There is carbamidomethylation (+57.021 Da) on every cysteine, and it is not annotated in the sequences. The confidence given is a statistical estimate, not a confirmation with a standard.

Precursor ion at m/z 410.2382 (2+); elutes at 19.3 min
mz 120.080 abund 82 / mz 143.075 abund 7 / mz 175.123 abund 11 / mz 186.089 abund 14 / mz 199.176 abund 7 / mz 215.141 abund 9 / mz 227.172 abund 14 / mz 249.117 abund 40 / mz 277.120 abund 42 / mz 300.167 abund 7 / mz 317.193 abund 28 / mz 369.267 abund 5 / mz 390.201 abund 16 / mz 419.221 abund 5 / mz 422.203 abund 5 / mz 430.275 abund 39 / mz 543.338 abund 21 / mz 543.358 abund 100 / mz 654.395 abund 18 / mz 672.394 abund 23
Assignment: FELLAAR
Assignment confidence: 99%
Calculated mass: 818.4650 Da; Explained intensity: 72%; Bonds covered: 4 of 6; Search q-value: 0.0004; Measured neutral mass: 818.462 Da; Residues the ladder does not order: A5-R7
Fragment ions:
mz 120.080 abund 82 <imm(F)> / mz 143.075 abund 7 <n/a> / mz 175.123 abund 11 <n/a> / mz 186.089 abund 14 <n/a> / mz 199.176 abund 7 <n/a> / mz 215.141 abund 9 <n/a> / mz 227.172 abund 14 <n/a> / mz 249.117 abund 40 <n/a> / mz 277.120 abund 42 <b2> / mz 300.167 abund 7 <y3-NH3> / mz 317.193 abund 28 <y3> / mz 369.267 abund 5 <n/a> / mz 390.201 abund 16 <b3> / mz 419.221 abund 5 <n/a> / mz 422.203 abund 5 <n/a> / mz 430.275 abund 39 <y4> / mz 543.338 abund 21 <n/a> / mz 543.358 abund 100 <y5> / mz 654.395 abund 18 <y6-H2O> / mz 672.394 abund 23 <y6>

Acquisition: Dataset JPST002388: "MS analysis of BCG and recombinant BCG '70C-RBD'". Proteins were cut into peptides with trypsin. Note that the instrument was TripleTOF 5600.